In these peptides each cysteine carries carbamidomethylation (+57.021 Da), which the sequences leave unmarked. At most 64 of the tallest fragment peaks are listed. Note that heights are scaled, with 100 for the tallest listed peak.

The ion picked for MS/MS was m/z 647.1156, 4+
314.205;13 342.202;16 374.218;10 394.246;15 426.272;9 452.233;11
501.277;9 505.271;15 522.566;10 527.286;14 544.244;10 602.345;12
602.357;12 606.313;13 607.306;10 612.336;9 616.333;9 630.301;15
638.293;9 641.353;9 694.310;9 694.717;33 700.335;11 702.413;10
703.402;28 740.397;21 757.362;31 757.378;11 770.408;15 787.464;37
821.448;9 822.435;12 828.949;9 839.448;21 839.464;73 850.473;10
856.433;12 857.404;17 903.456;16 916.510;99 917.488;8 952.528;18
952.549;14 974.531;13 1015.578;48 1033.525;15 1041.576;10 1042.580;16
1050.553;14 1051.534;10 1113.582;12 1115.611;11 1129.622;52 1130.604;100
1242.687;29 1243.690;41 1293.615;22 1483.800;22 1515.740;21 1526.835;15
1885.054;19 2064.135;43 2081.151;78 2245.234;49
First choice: LDIYPTKVEGQVINVEGNDKILK (probable)
Modifications: none
Formula: C116H193N29O37
Calculated monoisotopic mass: 2584.4112 Da
Cleavages seen: 8 of 22
Order taken from the database: L1-I3, P5-E9, G10-V12, G17-K23
Annotated peaks: 787.464 y7, 916.510 y8, 1015.578 y9, 1129.622 y10, 1242.687 y11, 1526.835 y14, 2081.151 y19, 342.202 b3, 505.271 b4, 2064.135 y19-NH3, 1041.576 b9-H2O, 314.205 a3, 426.272 int PTKV, 612.336 int PTKVEG, 1243.690 y11 M+1

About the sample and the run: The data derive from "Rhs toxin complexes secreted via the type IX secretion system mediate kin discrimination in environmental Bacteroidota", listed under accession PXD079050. Taxonomy: Chryseobacterium nematophagum. Sample details: material: culture supernatant (secreted proteins); genotype: wild type; time: overnight culture; extract: TCA precipitation. Enzyme: trypsin. Recorded on timsTOF HT.